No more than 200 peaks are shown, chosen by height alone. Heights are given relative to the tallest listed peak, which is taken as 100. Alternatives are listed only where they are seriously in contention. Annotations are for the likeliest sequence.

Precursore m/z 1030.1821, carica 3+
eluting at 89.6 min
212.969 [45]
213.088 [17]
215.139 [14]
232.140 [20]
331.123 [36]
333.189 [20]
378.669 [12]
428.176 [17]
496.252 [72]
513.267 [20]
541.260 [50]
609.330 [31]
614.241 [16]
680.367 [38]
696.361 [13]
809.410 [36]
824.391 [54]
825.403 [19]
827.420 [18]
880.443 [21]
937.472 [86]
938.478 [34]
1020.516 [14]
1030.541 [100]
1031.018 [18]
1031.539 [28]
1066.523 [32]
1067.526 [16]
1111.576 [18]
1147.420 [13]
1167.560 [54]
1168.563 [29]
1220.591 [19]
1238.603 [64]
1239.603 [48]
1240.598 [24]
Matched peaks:
mz,ion
232.14,y2
333.19,y3
496.25,y4
609.33,y5
680.37,y6
809.41,y7
880.44,y8
937.47,y9
1066.52,y10
1167.56,y11
1238.60,y12
331.12,b3
428.18,b4
541.26,b5
824.39,b7
1220.59,y12-H2O
513.27,a5
213.09,int(DP)
215.14,int(TL)
938.48,y9 isotope
1067.53,y10 isotope
1168.56,y11 isotope
1239.60,y12 isotope
1240.60,y12 2nd isotope
Sequence: SQDPLPWPMLAATLETVATEGAEALYTGR 99%
Elemental formula: C137H214N34O45S
Calculated mass: 3087.5223 Da
Mass error: +0.7 ppm
Bond coverage: 15 of 28
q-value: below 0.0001
Protein's organism: Bos taurus
Residues the ladder does not order: S1-D3, P6-W7, P8-V17, G28-R29

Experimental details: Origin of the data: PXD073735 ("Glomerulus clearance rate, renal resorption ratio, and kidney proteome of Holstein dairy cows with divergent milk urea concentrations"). The sample originates from Bos taurus. Experimental condition: strain: German Holstein; material: kidney cortex and medulla; medium: total mixed ration, 15% crude protein. Peptides were generated by digestion with trypsin. Analysis was carried out on Q Exactive HF.